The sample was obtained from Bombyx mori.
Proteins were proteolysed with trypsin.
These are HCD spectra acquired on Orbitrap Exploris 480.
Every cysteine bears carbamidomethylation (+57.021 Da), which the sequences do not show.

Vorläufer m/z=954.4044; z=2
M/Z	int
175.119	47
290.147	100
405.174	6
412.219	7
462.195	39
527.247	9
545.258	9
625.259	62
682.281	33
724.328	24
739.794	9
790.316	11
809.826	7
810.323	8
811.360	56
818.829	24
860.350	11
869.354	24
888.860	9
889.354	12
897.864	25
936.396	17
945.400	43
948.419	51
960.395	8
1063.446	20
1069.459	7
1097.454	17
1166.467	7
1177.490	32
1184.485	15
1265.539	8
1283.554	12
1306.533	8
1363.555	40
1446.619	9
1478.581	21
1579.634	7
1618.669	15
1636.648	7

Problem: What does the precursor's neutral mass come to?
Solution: 1906.794 Da, which is the difference m/z − 1.00728 multiplied by 2.

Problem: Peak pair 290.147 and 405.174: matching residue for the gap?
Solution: Subtraction gives 115.027, which matches the residue mass of aspartate (D) (115.027).

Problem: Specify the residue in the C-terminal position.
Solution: R, arginine.

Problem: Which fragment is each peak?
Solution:
m/z 175.119: y1 +R
m/z 290.147: y2 +D
m/z 405.174: y3 +D
m/z 462.195: y4 +G
m/z 625.259: y5 +Y
m/z 724.328: y6 +V
m/z 811.360: y7 +S
m/z 948.419: y8 +H
m/z 1063.446: y9 +D
m/z 1177.490: y10 +N
m/z 1306.533: y11 +E
m/z 1363.555: y12 +G
m/z 682.281: y12++
m/z 1478.581: y13 +D
m/z 739.794: y13++
m/z 1579.634: y14 +T
m/z 790.316: y14++
m/z 1636.648: y15 +G
m/z 818.829: y15++
m/z 869.354: y16++ +T
m/z 897.864: y17++ +G
m/z 545.258: b6
m/z 960.395: b10
m/z 1097.454: b11 +H
m/z 1184.485: b12 +S
m/z 1283.554: b13 +V
m/z 1446.619: b14 +Y
m/z 1618.669: b16 +GD
m/z 810.323: y15-NH3++
m/z 860.350: y16-H2O++
m/z 888.860: y17-H2O++
m/z 889.354: y17-NH3++
m/z 412.219: b5-H2O
m/z 527.247: b6-H2O
m/z 1166.467: b12-H2O
m/z 1265.539: b13-H2O
m/z 1069.459: a11
m/z 945.400: p-H2O++

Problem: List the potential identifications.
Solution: LGTGTDGENDHSVYGDDR - 99%

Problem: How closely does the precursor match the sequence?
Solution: From the calculated m/z, 954.4037, an error of +0.7 ppm follows.

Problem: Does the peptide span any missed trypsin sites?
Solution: Zero missed sites.

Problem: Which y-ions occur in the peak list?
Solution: y1, y2, y3, y4, y5, y6, y7, y8, y9, y10, y11, y12, y13, y14, y15, y16 and y17.